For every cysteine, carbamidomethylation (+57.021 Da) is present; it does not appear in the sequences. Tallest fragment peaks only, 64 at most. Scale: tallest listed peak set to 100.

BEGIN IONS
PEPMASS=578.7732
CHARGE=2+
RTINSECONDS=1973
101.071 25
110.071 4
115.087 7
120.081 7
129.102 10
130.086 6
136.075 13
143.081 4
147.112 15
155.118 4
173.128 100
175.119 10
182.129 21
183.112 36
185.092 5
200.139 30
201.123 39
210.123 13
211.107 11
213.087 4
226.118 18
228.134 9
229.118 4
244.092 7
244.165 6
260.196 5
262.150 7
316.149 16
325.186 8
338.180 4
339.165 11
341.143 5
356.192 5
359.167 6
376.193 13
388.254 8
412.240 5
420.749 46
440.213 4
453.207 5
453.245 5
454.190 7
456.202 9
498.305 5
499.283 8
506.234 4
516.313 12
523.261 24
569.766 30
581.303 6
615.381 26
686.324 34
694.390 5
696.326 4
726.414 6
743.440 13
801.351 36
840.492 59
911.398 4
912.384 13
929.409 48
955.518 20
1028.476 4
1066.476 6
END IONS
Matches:
- QVQDYFNSR [99%]
PTMs: none | Observed mass: 1155.532 Da | Residues whose order the peaks leave open: none
Matched peaks: 175.119 [y1]; 262.150 [y2]; 376.193 [y3]; 523.261 [y4]; 686.324 [y5]; 801.351 [y6]; 929.409 [y7]; 1028.476 [y8]; 228.134 [b2]; 356.192 [b3]; 359.167 [y3-NH3]; 506.234 [y4-NH3]; 911.398 [y7-H2O]; 912.384 [y7-NH3]; 456.202 [y7-H2O^2+]; 210.123 [b2-H2O]; 211.107 [b2-NH3]; 338.180 [b3-H2O]; 339.165 [b3-NH3]; 453.207 [b4-H2O]; 454.190 [b4-NH3]; 101.071 [a1]; 200.139 [a2]; 569.766 [p-H2O^2+]; 244.092 [int(QD)]; 120.081 [immonium F]; 136.075 [immonium Y]
Probable second peptide in the scan: SLDPQVQQLK, 2+, precursor 578.32. Ions: 147.112 [y1]; 201.123 [b2]; 260.196 [y2]; 316.149 [b3]; 388.254 [y3]; 516.313 [y4]; 615.381 [y5]; 743.440 [y6]; 840.492 [y7]; 955.518 [y8]

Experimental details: The sample derives from Actinia fragacea. The digest was prepared with trypsin. Spectra were acquired on Q Exactive HF.